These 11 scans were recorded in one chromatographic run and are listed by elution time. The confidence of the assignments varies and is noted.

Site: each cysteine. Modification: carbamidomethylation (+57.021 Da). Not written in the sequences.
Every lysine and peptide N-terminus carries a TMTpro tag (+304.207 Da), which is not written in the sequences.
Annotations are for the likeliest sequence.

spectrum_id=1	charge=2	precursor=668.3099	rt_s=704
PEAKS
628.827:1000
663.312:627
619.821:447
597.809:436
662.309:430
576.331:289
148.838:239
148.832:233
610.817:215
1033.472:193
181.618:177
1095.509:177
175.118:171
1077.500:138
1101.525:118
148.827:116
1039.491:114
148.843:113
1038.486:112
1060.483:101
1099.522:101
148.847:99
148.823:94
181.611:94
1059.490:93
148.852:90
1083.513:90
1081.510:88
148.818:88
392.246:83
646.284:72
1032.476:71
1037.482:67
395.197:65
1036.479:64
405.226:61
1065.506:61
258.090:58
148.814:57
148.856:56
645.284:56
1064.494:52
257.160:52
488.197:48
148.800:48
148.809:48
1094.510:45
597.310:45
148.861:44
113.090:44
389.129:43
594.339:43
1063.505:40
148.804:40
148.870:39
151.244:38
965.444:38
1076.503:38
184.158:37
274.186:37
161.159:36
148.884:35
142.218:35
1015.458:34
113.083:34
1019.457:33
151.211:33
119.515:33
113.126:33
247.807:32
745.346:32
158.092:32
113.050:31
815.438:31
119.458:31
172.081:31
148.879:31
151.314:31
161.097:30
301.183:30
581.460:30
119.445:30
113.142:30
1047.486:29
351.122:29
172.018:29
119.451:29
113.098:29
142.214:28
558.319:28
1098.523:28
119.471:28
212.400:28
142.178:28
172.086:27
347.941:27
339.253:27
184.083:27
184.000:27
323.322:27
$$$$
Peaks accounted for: [(175.118, "y1"), (274.186, "y2"), (405.226, "y3"), (662.309, "y5"), (392.246, "b1"), (158.092, "y1-NH3"), (257.160, "y2-NH3"), (645.284, "y5-NH3"), (745.346, "y6-H3PO4"), (576.331, "b3-H3PO4")]
Sequence: STT(+79.97)PCMVR
Posterior probability: 80%
Next best: ST(+79.97)TPCMVR, probability 10%
The fragments leave the site open.
Protein's organism: Homo sapiens

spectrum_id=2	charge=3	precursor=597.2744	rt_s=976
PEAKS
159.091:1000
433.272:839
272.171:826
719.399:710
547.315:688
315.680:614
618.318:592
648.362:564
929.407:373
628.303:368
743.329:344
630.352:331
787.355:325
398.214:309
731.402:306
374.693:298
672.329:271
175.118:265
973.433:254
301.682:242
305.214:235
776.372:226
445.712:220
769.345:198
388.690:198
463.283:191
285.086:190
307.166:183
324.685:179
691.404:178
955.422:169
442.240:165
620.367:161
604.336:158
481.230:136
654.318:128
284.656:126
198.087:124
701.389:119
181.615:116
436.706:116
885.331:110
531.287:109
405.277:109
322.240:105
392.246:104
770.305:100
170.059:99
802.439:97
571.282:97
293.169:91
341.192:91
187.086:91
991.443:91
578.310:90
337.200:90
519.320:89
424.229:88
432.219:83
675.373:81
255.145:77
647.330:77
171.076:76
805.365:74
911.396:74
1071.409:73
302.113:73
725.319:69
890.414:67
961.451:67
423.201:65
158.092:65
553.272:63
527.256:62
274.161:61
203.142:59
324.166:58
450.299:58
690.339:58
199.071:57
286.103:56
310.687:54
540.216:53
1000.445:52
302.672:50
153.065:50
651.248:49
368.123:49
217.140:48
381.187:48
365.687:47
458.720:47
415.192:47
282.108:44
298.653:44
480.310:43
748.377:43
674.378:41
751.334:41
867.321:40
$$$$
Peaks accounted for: [(175.118, "y1"), (272.171, "y2"), (540.216, "y4"), (770.305, "y6"), (885.331, "y7"), (1071.409, "y8"), (433.272, "b1"), (547.315, "b2"), (648.362, "b3"), (719.399, "b4"), (158.092, "y1-NH3"), (255.145, "y2-NH3"), (341.192, "y3-H3PO4"), (442.240, "y4-H3PO4"), (571.282, "y5-H3PO4"), (651.248, "y5-H2O"), (672.329, "y6-H3PO4"), (787.355, "y7-H3PO4"), (867.321, "y7-H2O"), (973.433, "y8-H3PO4"), (630.352, "b3-H2O"), (701.389, "b4-H2O"), (405.277, "a1"), (519.320, "a2"), (620.367, "a3"), (691.404, "a4"), (302.113, "int(WD)"), (159.091, "imm W"), (305.214, "tag ion")]
Sequence: QNTAWDTETS(+79.97)PR
Posterior probability: 98%
Theoretical neutral mass: 1788.8004 Da
Share of listed intensity explained: 46%
Protein's organism: Homo sapiens
Residues the ladder does not order: T7-E8, T9-S10

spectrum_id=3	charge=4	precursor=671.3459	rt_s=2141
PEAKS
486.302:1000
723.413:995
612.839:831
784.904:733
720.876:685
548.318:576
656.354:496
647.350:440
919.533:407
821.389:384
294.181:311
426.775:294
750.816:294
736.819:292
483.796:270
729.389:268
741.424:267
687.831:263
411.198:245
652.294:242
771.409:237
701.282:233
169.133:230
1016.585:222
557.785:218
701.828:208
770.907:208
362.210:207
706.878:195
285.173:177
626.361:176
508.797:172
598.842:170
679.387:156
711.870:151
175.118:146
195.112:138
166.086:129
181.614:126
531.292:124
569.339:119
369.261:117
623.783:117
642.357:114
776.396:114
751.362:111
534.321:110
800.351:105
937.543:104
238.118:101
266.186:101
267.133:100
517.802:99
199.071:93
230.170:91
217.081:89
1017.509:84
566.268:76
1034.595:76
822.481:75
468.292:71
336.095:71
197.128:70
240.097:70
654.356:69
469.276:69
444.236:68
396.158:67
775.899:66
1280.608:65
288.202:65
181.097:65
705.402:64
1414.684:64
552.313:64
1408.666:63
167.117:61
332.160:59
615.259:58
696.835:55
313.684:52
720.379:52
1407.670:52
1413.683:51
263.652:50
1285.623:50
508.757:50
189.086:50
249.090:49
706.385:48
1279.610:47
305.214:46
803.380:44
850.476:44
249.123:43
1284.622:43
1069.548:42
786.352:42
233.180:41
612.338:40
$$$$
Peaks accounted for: [(175.118, "y1"), (288.202, "y2"), (486.302, "y4"), (821.389, "y7"), (411.198, "y7++"), (1017.509, "y9"), (557.785, "y10++"), (369.261, "b1++"), (426.775, "b2++"), (483.796, "b3++"), (548.318, "b4++"), (612.839, "b5++"), (656.354, "b6++"), (720.876, "b7++"), (784.904, "b8++"), (468.292, "y4-H2O"), (469.276, "y4-NH3"), (569.339, "y5-H3PO4"), (285.173, "y5-H3PO4++"), (626.361, "y6-H3PO4"), (313.684, "y6-H3PO4++"), (723.413, "y7-H3PO4"), (803.380, "y7-H2O"), (362.210, "y7-H3PO4++"), (822.481, "y8-H3PO4"), (919.533, "y9-H3PO4"), (1016.585, "y10-H3PO4"), (508.797, "y10-H3PO4++"), (647.350, "b6-H2O++"), (711.870, "b7-H2O++"), (775.899, "b8-H2O++"), (776.396, "b8-NH3++"), (167.117, "int(PP-CO)"), (169.133, "int(PV-CO)"), (189.086, "int(ES-CO)"), (195.112, "int(PP)"), (197.128, "int(PV)"), (199.071, "int(ES-H2O)"), (217.081, "int(ES)"), (294.181, "int(PPV)"), (336.095, "int(PGT(+79.97))"), (305.214, "tag ion")]
Sequence: KDNEESEQPPVPGT(+79.97)PTLR
Posterior probability: 99%
Theoretical neutral mass: 2681.3559 Da
Share of listed intensity explained: 63%
Protein's organism: Homo sapiens
Residues the ladder does not order: P10-V11, P12-T14, P15-T16

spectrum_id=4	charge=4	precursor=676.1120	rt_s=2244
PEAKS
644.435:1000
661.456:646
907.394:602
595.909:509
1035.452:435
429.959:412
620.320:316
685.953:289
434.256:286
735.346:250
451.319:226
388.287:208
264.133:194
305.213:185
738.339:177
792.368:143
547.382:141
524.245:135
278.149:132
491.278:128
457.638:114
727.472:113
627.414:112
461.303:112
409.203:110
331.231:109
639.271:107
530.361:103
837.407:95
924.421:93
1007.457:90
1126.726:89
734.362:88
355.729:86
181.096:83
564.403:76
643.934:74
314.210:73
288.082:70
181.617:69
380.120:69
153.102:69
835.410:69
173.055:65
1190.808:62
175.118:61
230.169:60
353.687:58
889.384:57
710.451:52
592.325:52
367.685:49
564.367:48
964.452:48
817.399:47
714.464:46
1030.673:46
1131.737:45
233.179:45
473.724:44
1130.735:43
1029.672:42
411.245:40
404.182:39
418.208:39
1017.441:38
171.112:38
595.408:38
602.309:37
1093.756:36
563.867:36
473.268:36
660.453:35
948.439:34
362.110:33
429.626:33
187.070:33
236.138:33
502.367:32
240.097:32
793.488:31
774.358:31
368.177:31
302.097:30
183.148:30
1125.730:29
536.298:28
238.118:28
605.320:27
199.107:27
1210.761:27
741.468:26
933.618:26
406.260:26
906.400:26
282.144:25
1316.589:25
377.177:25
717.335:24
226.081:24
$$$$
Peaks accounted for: [(451.319, "y1"), (564.403, "y2"), (661.456, "y3"), (331.231, "y3++"), (1093.756, "y4"), (547.382, "y4++"), (1190.808, "y5"), (595.909, "y5++"), (644.435, "y6++"), (429.959, "y6+++"), (434.256, "b1"), (491.278, "b2"), (620.320, "b3"), (735.346, "b4"), (792.368, "b5"), (907.394, "b6"), (1035.452, "b7"), (685.953, "y7-H3PO4++"), (473.268, "b2-H2O"), (602.309, "b3-H2O"), (717.335, "b4-H2O"), (774.358, "b5-H2O"), (889.384, "b6-H2O"), (1017.441, "b7-H2O"), (1316.589, "b10-H3PO4"), (406.260, "a1"), (592.325, "a3"), (1007.457, "a7"), (171.112, "int(PT-CO)"), (173.055, "int(DG)"), (181.096, "int(PT-H2O)"), (187.070, "int(GE)"), (199.107, "int(PT)"), (288.082, "int(DGD)"), (302.097, "int(GED)"), (362.110, "int(PTT(+79.97)-H2O)"), (380.120, "int(PTT(+79.97))"), (502.367, "int(PK-CO)"), (530.361, "int(PK)"), (627.414, "int(PPK)"), (305.213, "tag ion")]
Sequence: EGEDGDQPTT(+79.97)PPKPLK
Posterior probability: 95%
Theoretical neutral mass: 2700.4193 Da
Share of listed intensity explained: 65%
Protein's organism: Homo sapiens
Residues the ladder does not order: P8-T10

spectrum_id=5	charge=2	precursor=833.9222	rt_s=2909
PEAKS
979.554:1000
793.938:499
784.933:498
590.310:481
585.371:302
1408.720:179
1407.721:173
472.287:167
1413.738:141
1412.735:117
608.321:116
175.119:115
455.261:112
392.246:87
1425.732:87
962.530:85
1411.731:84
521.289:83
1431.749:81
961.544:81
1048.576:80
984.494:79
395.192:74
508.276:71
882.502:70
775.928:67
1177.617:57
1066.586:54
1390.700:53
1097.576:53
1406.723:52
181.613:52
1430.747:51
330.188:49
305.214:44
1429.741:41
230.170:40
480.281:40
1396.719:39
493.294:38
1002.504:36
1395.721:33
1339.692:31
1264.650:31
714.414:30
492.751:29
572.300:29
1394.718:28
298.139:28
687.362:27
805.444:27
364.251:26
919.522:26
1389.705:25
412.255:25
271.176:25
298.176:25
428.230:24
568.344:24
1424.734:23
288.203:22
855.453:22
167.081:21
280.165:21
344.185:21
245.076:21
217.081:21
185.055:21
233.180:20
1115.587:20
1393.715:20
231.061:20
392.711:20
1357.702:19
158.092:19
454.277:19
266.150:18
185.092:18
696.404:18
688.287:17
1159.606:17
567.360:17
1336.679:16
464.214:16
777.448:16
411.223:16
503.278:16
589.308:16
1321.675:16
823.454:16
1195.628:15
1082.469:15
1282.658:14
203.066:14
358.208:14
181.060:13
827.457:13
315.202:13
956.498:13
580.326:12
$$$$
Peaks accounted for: [(175.119, "y1"), (288.203, "y2"), (472.287, "y4"), (585.371, "y5"), (714.414, "y6"), (882.502, "y8"), (979.554, "y9"), (392.246, "b1"), (521.289, "b2"), (688.287, "b3"), (1082.469, "b7"), (158.092, "y1-NH3"), (271.176, "y2-NH3"), (358.208, "y3-NH3"), (454.277, "y4-H2O"), (455.261, "y4-NH3"), (567.360, "y5-H2O"), (568.344, "y5-NH3"), (696.404, "y6-H2O"), (961.544, "y9-H2O"), (962.530, "y9-NH3"), (1048.576, "y10-H3PO4"), (1177.617, "y11-H3PO4"), (589.308, "y11-H3PO4++"), (503.278, "b2-H2O"), (590.310, "b3-H3PO4"), (687.362, "b4-H3PO4"), (855.453, "b6-H3PO4"), (984.494, "b7-H3PO4"), (1097.576, "b8-H3PO4"), (364.251, "a1"), (493.294, "a2"), (784.933, "parent-H3PO4++"), (167.081, "int(PS-H2O)"), (185.092, "int(PS)"), (266.150, "int(PPA)"), (280.165, "int(LPS-H2O)"), (298.139, "int(PAE)"), (298.176, "int(LPS)"), (395.192, "int(PPAE)"), (411.223, "int(PAEL)"), (508.276, "int(PPAEL)"), (305.214, "tag ion")]
Sequence: SES(+79.97)PPAELPSLR
Posterior probability: 98%
Theoretical neutral mass: 1665.8300 Da
Share of listed intensity explained: 59%
Protein's organism: Homo sapiens
Residues the ladder does not order: P5-A6, P9-S10

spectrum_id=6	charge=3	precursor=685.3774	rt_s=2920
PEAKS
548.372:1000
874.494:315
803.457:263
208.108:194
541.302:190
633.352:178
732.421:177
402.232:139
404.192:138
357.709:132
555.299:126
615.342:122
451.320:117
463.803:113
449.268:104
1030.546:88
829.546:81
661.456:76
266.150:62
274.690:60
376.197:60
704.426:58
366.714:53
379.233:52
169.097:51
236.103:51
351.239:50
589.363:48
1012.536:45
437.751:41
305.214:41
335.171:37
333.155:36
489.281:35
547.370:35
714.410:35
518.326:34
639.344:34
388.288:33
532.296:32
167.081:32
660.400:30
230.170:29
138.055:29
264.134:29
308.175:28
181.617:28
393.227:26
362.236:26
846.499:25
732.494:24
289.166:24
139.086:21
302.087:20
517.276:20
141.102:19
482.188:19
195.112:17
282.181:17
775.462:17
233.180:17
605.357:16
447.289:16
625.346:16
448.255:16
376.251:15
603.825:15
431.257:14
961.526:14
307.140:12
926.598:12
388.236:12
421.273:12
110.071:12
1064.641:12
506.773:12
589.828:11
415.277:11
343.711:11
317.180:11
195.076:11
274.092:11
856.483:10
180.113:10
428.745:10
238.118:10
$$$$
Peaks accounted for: [(451.320, "y1"), (548.372, "y2"), (274.690, "y2++"), (661.456, "y3"), (732.494, "y4"), (829.546, "y5"), (415.277, "y5++"), (926.598, "y6"), (463.803, "y6++"), (362.236, "b1"), (449.268, "b2"), (633.352, "b4"), (732.421, "b5"), (803.457, "b6"), (874.494, "b7"), (961.526, "b8"), (431.257, "b2-H2O"), (615.342, "b4-H2O"), (714.410, "b5-H2O"), (856.483, "b7-H2O"), (1030.546, "b9-H3PO4"), (421.273, "a2"), (518.326, "a3"), (605.357, "a4"), (704.426, "a5"), (775.462, "a6"), (846.499, "a7"), (141.102, "int(PA-CO)"), (169.097, "int(PA)"), (195.112, "int(PP)"), (266.150, "int(PPA)"), (282.181, "int(PAI)"), (379.233, "int(PPAI)"), (305.214, "tag ion")]
Sequence: GSPSVAASS(+79.97)PPAIPK
Posterior probability: 98%
Theoretical neutral mass: 2053.1106 Da
Share of listed intensity explained: 61%
Protein's organism: Homo sapiens
Residues the ladder does not order: P3-S4

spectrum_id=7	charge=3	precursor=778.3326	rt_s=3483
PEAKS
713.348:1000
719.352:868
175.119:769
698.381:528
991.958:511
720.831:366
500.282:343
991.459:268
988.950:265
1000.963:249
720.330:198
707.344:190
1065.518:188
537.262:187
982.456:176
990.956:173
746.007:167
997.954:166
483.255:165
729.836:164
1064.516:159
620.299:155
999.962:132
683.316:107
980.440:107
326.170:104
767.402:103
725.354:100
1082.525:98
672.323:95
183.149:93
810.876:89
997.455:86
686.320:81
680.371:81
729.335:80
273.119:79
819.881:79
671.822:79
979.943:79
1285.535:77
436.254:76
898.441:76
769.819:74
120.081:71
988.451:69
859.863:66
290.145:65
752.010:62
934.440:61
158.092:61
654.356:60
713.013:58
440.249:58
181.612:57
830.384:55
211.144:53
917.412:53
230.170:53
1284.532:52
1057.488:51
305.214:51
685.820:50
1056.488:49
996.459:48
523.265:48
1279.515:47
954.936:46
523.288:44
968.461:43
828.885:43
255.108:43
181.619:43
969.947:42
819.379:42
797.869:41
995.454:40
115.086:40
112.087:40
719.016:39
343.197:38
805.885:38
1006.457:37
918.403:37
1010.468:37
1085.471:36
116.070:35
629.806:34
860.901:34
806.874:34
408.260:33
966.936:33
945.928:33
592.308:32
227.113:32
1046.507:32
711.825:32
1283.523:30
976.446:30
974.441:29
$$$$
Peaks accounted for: [(175.119, "y1"), (290.145, "y2"), (500.282, "y4"), (698.381, "y6"), (436.254, "b1"), (523.288, "b2"), (683.316, "b3"), (830.384, "b4"), (917.412, "b5"), (537.262, "b6++"), (158.092, "y1-NH3"), (273.119, "y2-NH3"), (483.255, "y4-NH3"), (680.371, "y6-H2O"), (767.402, "y7-H3PO4"), (898.441, "y8-H3PO4"), (1056.488, "b6-NH3"), (620.299, "b8-H3PO4++"), (685.820, "b9-H3PO4++"), (408.260, "a1"), (326.170, "int(PLD)"), (112.087, "imm R-NH3"), (120.081, "imm F"), (305.214, "tag ion"), (686.320, "b9-H3PO4++ isotope"), (1057.488, "b6-NH3 isotope")]
Sequence: MSCFSRPS(+79.97)MS(+79.97)PTPLDR
Posterior probability: 95%
Theoretical neutral mass: 2331.9777 Da
Share of listed intensity explained: 30%
Protein's organism: Homo sapiens
Residues the ladder does not order: P7-S10, P11-T12, P13-L14

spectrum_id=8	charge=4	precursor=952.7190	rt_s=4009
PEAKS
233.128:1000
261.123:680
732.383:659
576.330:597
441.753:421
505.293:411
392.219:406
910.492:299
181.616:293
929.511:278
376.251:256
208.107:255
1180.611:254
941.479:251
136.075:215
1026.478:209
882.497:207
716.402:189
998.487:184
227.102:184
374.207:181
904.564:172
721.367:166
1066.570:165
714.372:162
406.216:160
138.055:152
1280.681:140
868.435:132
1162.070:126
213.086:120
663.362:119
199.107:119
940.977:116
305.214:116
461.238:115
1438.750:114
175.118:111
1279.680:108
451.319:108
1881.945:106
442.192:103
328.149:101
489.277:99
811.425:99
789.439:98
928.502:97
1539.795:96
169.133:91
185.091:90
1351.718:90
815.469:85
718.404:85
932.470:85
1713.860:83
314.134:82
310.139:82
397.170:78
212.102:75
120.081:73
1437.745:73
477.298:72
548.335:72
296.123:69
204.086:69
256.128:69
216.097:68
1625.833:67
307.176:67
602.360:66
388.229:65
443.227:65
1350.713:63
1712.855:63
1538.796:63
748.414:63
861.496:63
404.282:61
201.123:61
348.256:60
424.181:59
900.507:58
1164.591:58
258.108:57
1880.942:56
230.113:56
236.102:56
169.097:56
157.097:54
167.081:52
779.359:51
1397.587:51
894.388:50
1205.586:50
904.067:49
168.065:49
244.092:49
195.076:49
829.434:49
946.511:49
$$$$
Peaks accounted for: [(175.118, "y1"), (388.229, "y3"), (489.277, "y4"), (602.360, "y5"), (716.402, "y6"), (815.469, "y7"), (929.511, "y8"), (1066.570, "y9"), (1180.611, "y10"), (1279.680, "y11"), (1350.713, "y12"), (1437.745, "y13"), (1538.796, "y14"), (1625.833, "y15"), (1712.855, "y16"), (1880.942, "y18"), (940.977, "y18++"), (376.251, "b1"), (505.293, "b2"), (576.330, "b3"), (663.362, "b4"), (1026.478, "b7"), (932.470, "y18-NH3++"), (732.383, "b5-H3PO4"), (829.434, "b6-H3PO4"), (928.502, "b7-H3PO4"), (348.256, "a1"), (477.298, "a2"), (548.335, "a3"), (998.487, "a7"), (256.128, "int(PAS)"), (296.123, "int(SPE-H2O)"), (310.139, "int(PET-H2O)"), (314.134, "int(SPE)"), (328.149, "int(PET)"), (374.207, "int(PYL)"), (442.192, "int(PETN)"), (461.238, "int(PYLS)"), (136.075, "imm Y"), (305.214, "tag ion"), (941.479, "y18++ isotope"), (1280.681, "y11 isotope"), (1351.718, "y12 isotope"), (1438.750, "y13 isotope"), (1539.795, "y14 isotope"), (1713.860, "y16 isotope"), (1881.945, "y18 isotope")]
Sequence: AEASS(+79.97)PVPYLSPETNPASSTSAVNHNVNLTNVR
Posterior probability: 95%
Theoretical neutral mass: 3806.8437 Da
Share of listed intensity explained: 48%
Protein's organism: Homo sapiens
Residues the ladder does not order: S5-V7, P8-N15, P16-A17, N31-V32

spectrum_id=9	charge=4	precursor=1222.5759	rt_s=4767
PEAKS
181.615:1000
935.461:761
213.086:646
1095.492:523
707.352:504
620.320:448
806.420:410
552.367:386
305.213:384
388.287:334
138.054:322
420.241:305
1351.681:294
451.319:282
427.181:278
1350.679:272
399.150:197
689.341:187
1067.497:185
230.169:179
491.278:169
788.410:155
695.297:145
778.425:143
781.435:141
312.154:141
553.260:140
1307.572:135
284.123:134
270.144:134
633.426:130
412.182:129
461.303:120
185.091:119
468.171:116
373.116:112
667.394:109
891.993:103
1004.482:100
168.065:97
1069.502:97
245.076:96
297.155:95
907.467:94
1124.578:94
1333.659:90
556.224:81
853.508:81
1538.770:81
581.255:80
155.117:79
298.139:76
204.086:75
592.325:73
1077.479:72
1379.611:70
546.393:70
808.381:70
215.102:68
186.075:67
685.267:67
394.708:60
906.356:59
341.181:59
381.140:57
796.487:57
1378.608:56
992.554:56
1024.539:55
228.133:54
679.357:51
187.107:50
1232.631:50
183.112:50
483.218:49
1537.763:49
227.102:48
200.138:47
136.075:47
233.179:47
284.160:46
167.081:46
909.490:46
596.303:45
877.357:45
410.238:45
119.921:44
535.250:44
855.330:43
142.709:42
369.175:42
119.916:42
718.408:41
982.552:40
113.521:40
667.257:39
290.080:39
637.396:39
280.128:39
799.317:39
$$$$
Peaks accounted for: [(451.319, "y1"), (552.367, "y2"), (667.394, "y3"), (781.435, "y4"), (909.490, "y5"), (1124.578, "y7"), (1350.679, "y9"), (891.993, "y10++"), (420.241, "b1"), (491.278, "b2"), (620.320, "b3"), (707.352, "b4"), (806.420, "b5"), (935.461, "b6"), (1095.492, "b7"), (1307.572, "b9"), (1378.608, "b10"), (1333.659, "y9-NH3"), (689.341, "b4-H2O"), (788.410, "b5-H2O"), (1077.479, "b7-H2O"), (592.325, "a3"), (679.357, "a4"), (778.425, "a5"), (907.467, "a6"), (1067.497, "a7"), (284.123, "int(PDA)"), (312.154, "int(PDV)"), (373.116, "int(CPD)"), (399.150, "int(PDAD)"), (427.181, "int(PDVD)"), (556.224, "int(PDVDE)"), (633.426, "int(SIK)"), (685.267, "int(PDVDEE)"), (796.487, "int(YSIK)"), (136.075, "imm Y"), (305.213, "tag ion"), (1351.681, "y9 isotope"), (1379.611, "b10 isotope")]
Sequence: DAESVECPDADS(+79.97)LNIPDVDEEGYSIKPETNQNDTK
Posterior probability: 60%
Next best: DAESVECPDADSLNIPDVDEEGYS(+79.97)IKPETNQNDTK, probability 20%; DAESVECPDADSLNIPDVDEEGY(+79.97)SIKPETNQNDTK, probability 20%
The fragments leave the site open.
Protein's organism: Homo sapiens

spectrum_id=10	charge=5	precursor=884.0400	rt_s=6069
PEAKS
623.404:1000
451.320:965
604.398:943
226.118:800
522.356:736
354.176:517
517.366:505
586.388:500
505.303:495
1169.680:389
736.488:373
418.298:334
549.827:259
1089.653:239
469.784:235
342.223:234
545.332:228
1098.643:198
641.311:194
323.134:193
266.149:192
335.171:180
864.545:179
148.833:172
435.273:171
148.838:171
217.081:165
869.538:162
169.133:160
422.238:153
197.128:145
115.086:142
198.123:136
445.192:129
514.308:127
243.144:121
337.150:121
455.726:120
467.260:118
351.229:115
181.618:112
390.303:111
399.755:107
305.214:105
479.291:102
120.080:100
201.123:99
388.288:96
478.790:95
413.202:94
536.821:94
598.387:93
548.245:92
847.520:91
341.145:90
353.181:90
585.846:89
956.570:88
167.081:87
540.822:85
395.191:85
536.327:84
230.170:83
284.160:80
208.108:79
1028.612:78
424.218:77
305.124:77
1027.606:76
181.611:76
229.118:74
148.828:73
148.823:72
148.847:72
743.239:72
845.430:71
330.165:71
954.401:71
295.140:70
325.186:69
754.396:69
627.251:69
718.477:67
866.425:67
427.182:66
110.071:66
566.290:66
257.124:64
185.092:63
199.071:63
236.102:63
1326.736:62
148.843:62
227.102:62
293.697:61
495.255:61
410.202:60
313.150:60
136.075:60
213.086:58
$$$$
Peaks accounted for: [(451.320, "y1"), (522.356, "y2"), (623.404, "y3"), (736.488, "y4"), (864.545, "y5"), (1089.653, "y7"), (545.332, "y7++"), (418.298, "b1"), (517.366, "b2"), (604.398, "b3"), (869.538, "b6"), (956.570, "b7"), (1027.606, "b8"), (1098.643, "b9"), (1169.680, "b10"), (718.477, "y4-H2O"), (847.520, "y5-NH3"), (536.327, "y7-H2O++"), (536.821, "y7-NH3++"), (586.388, "b3-H2O"), (390.303, "a1"), (167.081, "int(SP-H2O)"), (169.133, "int(PV-CO)"), (185.092, "int(SP)"), (197.128, "int(PV)"), (198.123, "int(PQ-CO)"), (199.071, "int(SE-H2O)"), (201.123, "int(LS)"), (217.081, "int(SE)"), (226.118, "int(PQ)"), (227.102, "int(EP)"), (229.118, "int(LD)"), (257.124, "int(QQ)"), (266.149, "int(PPA)"), (284.160, "int(VSP)"), (295.140, "int(SPQ-H2O)"), (313.150, "int(SPQ)"), (325.186, "int(QPV)"), (330.165, "int(SEL)"), (353.181, "int(SPPA)"), (354.176, "int(PQQ)"), (410.202, "int(PSPQ)"), (413.202, "int(PVSE)"), (422.238, "int(PQPV)"), (424.218, "int(PPASA)"), (445.192, "int(SELD)"), (467.260, "int(PQQL)"), (495.255, "int(PPASAA)"), (641.311, "int(PVSELD)"), (305.214, "tag ion"), (1028.612, "b8 isotope")]
Sequence: LVSPPASAAASS(+79.97)PSSS(+79.97)PSPQPVSELDLSSEPQQLTAK
Posterior probability: 15%
Next best: LVSPPASAAASS(+79.97)PSSSPS(+79.97)PQPVSELDLSSEPQQLTAK, probability 15%; LVSPPASAAASSPSSS(+79.97)PS(+79.97)PQPVSELDLSSEPQQLTAK, probability 10%
The fragments leave the site open.

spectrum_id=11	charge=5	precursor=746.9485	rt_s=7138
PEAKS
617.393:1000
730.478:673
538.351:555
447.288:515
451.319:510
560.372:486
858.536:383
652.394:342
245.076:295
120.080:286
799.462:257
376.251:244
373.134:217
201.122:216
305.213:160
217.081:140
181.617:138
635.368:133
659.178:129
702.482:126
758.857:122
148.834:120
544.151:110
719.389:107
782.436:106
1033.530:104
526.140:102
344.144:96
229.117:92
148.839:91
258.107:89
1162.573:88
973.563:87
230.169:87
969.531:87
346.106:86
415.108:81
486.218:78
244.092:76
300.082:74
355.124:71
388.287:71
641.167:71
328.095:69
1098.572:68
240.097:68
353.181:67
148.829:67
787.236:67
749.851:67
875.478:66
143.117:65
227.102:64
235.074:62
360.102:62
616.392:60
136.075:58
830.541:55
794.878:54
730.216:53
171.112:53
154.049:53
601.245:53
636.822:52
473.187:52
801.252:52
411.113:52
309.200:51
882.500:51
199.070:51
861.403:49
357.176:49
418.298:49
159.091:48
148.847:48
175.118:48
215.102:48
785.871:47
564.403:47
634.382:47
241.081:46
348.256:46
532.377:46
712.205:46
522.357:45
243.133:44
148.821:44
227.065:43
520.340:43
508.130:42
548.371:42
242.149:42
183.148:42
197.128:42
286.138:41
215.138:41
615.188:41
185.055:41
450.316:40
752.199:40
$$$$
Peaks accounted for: [(451.319, "y1"), (538.351, "y2"), (652.394, "y3"), (799.462, "y4"), (1033.530, "y6"), (1162.573, "y7"), (376.251, "b1"), (447.288, "b2"), (560.372, "b3"), (617.393, "b4"), (730.478, "b5"), (858.536, "b6"), (973.563, "b7"), (520.340, "y2-H2O"), (634.382, "y3-H2O"), (635.368, "y3-NH3"), (782.436, "y4-NH3"), (882.500, "y5-CH4SO"), (969.531, "y6-CH4SO"), (1098.572, "y7-CH4SO"), (348.256, "a1"), (532.377, "a3"), (702.482, "a5"), (830.541, "a6"), (143.117, "int(LG-CO)"), (171.112, "int(LG)"), (199.070, "int(ES-H2O)"), (201.122, "int(DI-CO)"), (215.102, "int(VD)"), (215.138, "int(IE-CO)"), (217.081, "int(ES)"), (227.065, "int(DE-H2O)"), (229.117, "int(DI)"), (235.074, "int(SM(+15.99))"), (240.097, "int(EQ-H2O)"), (242.149, "int(LQ)"), (243.133, "int(IE)"), (244.092, "int(QD)"), (245.076, "int(DE)"), (258.107, "int(EQ)"), (286.138, "int(AVD)"), (344.144, "int(DID)"), (355.124, "int(DEQ-H2O)"), (357.176, "int(LQD)"), (360.102, "int(DDE)"), (373.134, "int(DEQ)"), (473.187, "int(DIDE)"), (486.218, "int(IDEQ)"), (120.080, "imm F"), (305.213, "tag ion")]
Sequence: AALGLQDS(+79.97)DDEDAAVDIDEQIESM(+15.99)FNSK
Posterior probability: 90%
Theoretical neutral mass: 3729.7102 Da
Share of listed intensity explained: 73%
Protein's organism: Homo sapiens
Residues the ladder does not order: S8-I21, S23-M24

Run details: Material from Homo sapiens was analysed. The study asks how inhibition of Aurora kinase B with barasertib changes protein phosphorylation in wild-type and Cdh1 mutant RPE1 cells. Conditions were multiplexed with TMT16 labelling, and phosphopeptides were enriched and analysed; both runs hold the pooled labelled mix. Sample details: strain: RPE1; material: cells; tmt mix: wild type and Cdh1 mutant, barasertib and untreated. Enzymatic digestion was performed using trypsin. Instrument: Orbitrap Eclipse (fragmentation by HCD).